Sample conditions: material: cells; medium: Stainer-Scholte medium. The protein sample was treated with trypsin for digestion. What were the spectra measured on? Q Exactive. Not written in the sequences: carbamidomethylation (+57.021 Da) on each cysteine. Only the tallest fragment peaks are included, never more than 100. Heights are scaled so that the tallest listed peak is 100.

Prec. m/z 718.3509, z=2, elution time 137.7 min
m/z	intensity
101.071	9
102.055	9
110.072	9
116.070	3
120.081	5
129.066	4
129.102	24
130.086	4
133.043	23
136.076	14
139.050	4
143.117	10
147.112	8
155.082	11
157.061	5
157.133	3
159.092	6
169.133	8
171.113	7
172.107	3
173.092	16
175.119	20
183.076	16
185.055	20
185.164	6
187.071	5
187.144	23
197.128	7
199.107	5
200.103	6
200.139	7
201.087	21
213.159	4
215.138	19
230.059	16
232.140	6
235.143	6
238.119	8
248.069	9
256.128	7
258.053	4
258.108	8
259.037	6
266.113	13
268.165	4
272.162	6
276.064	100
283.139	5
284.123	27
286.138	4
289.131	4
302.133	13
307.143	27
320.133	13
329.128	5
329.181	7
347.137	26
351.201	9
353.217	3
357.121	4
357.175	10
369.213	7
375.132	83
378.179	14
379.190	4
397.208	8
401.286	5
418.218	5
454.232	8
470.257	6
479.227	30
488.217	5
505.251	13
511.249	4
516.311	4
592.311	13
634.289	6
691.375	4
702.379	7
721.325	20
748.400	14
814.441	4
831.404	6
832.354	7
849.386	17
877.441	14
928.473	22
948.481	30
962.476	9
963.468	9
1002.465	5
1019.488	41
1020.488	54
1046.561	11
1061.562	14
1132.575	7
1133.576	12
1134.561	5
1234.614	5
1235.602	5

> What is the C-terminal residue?
Lysine, symbol K.

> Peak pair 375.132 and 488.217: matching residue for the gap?
Between the peaks lies a gap of 113.085, matching leucine or isoleucine (L/I), for which the residue mass is 113.084.

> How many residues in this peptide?
13 residues.

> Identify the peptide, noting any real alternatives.
CDVIAEGVITACK (confidence 0.99)

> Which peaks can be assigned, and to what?
276.064 b2, 375.132 b3, 479.227 y4, 948.481 y9, 307.143 y2, 347.137 a3, 129.102 y1-H2O, 133.043 a1, 748.400 y7, 877.441 y8, 1061.562 y10, 378.179 y3, 592.311 y5, 357.175 int AEGV, 102.055 E immonium, 248.069 a2, 147.112 y1, 258.108 int AEG, 488.217 b4, 258.053 b2-H2O, 130.086 y1-NH3, 691.375 y6, 289.131 y2-H2O, 286.138 int EGV, 357.121 b3-H2O

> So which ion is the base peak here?
The ion b2 accounts for m/z 276.064: the first 2 residues (CD), charge 1+.

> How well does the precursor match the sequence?
Computed m/z 718.3496, giving +1.8 ppm error.

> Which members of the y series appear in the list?
y1, y2, y3, y4, y5, y6, y7, y8, y9 and y10.